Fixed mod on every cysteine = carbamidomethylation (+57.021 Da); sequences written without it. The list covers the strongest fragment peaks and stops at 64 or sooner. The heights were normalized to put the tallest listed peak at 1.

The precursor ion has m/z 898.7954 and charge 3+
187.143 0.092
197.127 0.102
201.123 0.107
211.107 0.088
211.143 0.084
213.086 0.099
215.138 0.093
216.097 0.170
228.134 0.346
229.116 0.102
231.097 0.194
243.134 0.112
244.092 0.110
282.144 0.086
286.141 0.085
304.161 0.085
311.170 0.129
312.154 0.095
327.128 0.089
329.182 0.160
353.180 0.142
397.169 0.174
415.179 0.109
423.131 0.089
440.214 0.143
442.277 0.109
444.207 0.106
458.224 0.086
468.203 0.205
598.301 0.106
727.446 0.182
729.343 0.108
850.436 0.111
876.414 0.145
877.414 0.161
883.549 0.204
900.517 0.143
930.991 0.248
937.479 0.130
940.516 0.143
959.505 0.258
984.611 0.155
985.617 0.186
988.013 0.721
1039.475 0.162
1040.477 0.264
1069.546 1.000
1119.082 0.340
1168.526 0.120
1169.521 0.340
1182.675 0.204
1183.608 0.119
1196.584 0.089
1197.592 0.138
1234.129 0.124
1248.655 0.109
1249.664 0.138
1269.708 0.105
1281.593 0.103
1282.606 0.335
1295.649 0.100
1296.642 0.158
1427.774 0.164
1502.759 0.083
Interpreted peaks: 727.446: y(7), 883.549: y(8) +R, 442.277: y(8)²⁺, 930.991: y(16)²⁺, 959.505: y(17)²⁺ +G, 988.013: y(18)²⁺ +G, 1069.546: y(19)²⁺ +Y, 1119.082: y(20)²⁺ +V, 1183.608: y(21)²⁺ +E, 1234.129: y(22)²⁺ +T, 228.134: b(2) +LN, 329.182: b(3) +T, 458.224: b(4) +E, 211.107: b(2)-NH3, 311.170: b(3)-H2O, 312.154: b(3)-NH3, 440.214: b(4)-H2O, 187.143: internal-LT-CO, 197.127: internal-LT-H2O, 201.123: internal-EV-CO, 211.143: internal-PI, 213.086: internal-TE-H2O, 215.138: internal-LT, 216.097: internal-NT, 229.116: internal-EV, 231.097: internal-TE, 444.207: internal-NTEV
Best hit: LNTEVYGGPIM[Oxidation]ATWFDRPLTLAGR, favoured, 75% / LNTEVYGGPIMSTWFDRPLTLAGR, outside chance, 15%
The evidence is split between these peptides.
Observed mass: 2693.364 Da

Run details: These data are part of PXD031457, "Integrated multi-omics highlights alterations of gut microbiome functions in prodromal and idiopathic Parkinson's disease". The sample was digested using trypsin. Acquisition was done on Q Exactive HF.